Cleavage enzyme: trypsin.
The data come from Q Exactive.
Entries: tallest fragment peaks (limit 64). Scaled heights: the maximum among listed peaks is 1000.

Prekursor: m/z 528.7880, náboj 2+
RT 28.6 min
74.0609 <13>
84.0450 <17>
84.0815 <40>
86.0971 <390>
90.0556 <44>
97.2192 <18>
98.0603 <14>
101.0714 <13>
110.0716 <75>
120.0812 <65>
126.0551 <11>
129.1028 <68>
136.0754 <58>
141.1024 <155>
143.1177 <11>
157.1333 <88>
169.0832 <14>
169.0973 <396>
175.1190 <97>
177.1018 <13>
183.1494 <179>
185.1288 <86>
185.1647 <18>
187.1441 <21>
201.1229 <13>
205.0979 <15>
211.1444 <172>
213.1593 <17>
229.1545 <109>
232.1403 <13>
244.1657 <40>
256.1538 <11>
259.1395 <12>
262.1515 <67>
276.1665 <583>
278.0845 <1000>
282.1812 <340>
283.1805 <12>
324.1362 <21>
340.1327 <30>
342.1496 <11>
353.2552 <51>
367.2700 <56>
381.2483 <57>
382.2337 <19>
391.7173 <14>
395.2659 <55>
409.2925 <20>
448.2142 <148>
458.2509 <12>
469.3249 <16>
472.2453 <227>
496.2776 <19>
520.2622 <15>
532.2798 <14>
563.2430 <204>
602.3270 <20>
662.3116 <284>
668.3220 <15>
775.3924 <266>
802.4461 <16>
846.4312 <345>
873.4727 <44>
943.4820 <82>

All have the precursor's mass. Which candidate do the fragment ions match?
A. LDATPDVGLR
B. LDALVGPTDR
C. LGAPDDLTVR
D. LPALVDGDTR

Best fit: D

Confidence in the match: 99%
Peak identities: 74.0609: imm T, 86.0971: imm L/I, 141.1024: int(PA-CO), 157.1333: int(AL-CO), 169.0973: int(PA), 175.1190: y1, 183.1494: a2, 185.1288: int(AL), 185.1647: int(LV-CO), 211.1444: b2, 213.1593: int(LV), 259.1395: y2-NH3, 276.1665: y2, 282.1812: b3, 367.2700: a4, 381.2483: int(PALV), 395.2659: b4, 448.2142: y4, 472.2453: y9 2+, 496.2776: int(PALVD), 563.2430: y5, 662.3116: y6, 775.3924: y7, 846.4312: y8, 943.4820: y9